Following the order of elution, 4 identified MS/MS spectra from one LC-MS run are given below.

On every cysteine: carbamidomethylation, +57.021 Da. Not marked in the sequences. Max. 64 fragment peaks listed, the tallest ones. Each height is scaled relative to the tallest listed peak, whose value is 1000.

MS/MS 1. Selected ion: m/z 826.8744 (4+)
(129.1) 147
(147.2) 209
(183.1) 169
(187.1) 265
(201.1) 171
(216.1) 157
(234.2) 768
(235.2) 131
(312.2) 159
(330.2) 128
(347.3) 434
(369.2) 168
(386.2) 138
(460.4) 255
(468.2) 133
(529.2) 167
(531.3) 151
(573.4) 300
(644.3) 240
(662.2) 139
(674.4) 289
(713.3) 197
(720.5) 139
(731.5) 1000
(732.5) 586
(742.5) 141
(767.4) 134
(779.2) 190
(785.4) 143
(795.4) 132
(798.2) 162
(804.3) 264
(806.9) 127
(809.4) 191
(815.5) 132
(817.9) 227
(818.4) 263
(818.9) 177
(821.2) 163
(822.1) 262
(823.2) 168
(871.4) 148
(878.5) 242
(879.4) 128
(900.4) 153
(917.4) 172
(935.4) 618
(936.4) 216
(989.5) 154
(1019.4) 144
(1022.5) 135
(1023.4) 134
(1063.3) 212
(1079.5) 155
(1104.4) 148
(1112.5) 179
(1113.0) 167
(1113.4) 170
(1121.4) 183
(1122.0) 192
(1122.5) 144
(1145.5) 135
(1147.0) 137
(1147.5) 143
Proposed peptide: EAEGCDCLQGFTM[Oxidation]THSLGGGTGSGM[Oxidation]GTLLISK
Confidence: 98%
Peak annotations: 731.5: y7; 234.2: y2; 935.4: y9 or b8; 732.5: y7 iso1; 347.3: y3; 573.4: y5; 674.4: y6; 804.3: b7-H2O; 822.1: b7; 460.4: y4; 878.5: y8; 644.3: b6-H2O; 1063.3: b9; 147.2: y1; 1122.0: y23++; 917.4: b8-H2O or y9-H2O; 201.1: b2; 183.1: b2-H2O; 823.2: b7 iso1; 369.2: b4-H2O; 529.2: b5-H2O; 312.2: b3-H2O; 216.1: y2-H2O; 1079.5: y11; 129.1: y1-H2O; 1019.4: y21++; 662.2: b6; 1022.5: y10; 468.2: y9++ or b8++; 879.4: y8 iso1; 330.2: b3 or y3-NH3

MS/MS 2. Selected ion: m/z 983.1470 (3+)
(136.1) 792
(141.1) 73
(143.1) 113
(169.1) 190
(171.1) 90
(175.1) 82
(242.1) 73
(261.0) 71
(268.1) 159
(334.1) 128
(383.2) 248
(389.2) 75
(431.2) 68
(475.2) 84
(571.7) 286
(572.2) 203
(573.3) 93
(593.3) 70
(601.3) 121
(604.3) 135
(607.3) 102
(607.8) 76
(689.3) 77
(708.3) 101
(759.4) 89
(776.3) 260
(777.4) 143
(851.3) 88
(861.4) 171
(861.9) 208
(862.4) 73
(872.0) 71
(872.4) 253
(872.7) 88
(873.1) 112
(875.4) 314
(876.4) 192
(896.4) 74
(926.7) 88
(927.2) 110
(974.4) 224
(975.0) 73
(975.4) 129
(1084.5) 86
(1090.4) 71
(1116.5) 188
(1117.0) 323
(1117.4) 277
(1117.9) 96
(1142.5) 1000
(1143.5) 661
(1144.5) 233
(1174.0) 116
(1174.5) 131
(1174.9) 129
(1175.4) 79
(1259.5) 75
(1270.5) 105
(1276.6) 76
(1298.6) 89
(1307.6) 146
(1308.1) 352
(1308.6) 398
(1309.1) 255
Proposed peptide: GIYPAVDPLDSTSTM[Oxidation]LQPAVVGDEHYR
Confidence: 99%
Peak annotations: 1142.5: y10; 136.1: imm(Y); 1143.5: y10 iso1; 1308.1: y24++; 1117.0: y20++; 875.4: y7; 571.7: y10++; 776.3: y6; 872.4: y24+++; 974.4: y8; 876.4: y7 iso1; 777.4: y6 iso1; 604.3: y4; 1174.5: y21++; 334.1: b3; 601.3: b6; 143.1: a2; 1270.5: y11; 607.3: y16+++; 171.1: b2; 1298.6: b13-H2O or y24-H2O++; 926.7: y25+++; 475.2: y3; 175.1: y1; 389.2: y6++; 1259.5: y23++; 431.2: b4

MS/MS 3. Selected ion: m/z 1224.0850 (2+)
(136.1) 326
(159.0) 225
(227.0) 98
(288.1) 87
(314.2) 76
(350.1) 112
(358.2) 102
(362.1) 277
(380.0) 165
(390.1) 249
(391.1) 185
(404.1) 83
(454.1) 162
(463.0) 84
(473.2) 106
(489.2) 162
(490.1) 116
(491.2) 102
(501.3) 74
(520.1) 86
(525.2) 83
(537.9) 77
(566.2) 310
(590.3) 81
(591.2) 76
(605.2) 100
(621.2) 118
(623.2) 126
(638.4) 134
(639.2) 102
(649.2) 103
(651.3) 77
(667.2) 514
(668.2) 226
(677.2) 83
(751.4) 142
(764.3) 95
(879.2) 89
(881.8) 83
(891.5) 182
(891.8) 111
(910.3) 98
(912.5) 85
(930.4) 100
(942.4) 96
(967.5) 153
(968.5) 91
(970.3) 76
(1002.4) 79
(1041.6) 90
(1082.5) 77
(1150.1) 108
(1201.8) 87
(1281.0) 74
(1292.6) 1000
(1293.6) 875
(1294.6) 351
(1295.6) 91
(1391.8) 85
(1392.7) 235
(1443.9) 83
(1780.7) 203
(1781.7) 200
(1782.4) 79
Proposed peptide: DTYWTPEYVPLDTDLLACFK
Confidence: 99%
Peak annotations: 1292.6: y11; 1293.6: y11 iso1; 667.2: b5; 136.1: imm(Y); 566.2: b4; 362.1: b3-H2O; 668.2: b5 iso1; 159.0: imm(W); 1780.7: y15; 1781.7: y15 iso1; 380.0: b3; 454.1: y3; 967.5: y8; 751.4: y6; 638.4: y5; 621.2: y5-NH3; 649.2: b5-H2O; 764.3: b6; 968.5: y8 iso1; 1391.8: y12; 525.2: y4; 881.8: y15-H2O++; 1082.5: y9

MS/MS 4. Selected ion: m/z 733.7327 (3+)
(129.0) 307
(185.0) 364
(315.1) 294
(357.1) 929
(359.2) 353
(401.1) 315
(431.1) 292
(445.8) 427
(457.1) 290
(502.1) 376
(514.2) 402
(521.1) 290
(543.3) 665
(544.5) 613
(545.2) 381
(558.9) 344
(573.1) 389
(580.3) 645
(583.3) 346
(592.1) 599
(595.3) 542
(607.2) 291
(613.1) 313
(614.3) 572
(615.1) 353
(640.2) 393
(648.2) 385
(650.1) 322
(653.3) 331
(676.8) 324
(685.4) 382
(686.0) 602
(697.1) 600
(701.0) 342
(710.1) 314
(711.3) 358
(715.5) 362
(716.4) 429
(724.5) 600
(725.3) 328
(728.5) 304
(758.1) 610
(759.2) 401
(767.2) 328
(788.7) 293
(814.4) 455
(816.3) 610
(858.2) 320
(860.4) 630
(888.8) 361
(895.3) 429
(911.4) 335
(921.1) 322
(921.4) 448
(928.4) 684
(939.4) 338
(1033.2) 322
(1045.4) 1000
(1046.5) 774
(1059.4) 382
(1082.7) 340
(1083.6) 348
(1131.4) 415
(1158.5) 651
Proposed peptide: TPGFTGADLANLLNEAAILAAR
Confidence: 90%
Peak annotations: 1045.4: b11; 1046.5: b11 iso1; 928.4: y9; 543.3: y5; 1158.5: b12; 580.3: b12++; 860.4: b9; 758.1: b15++; 614.3: y6; 814.4: y8; 685.4: y7; 431.1: b9++; 521.1: y10++

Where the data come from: Sample details: organism: marine plankton community; material: filtered near-surface seawater particles. The proteins were cleaved with trypsin. Measured on Orbitrap Fusion. Fragment tolerance: 0.5 m/z.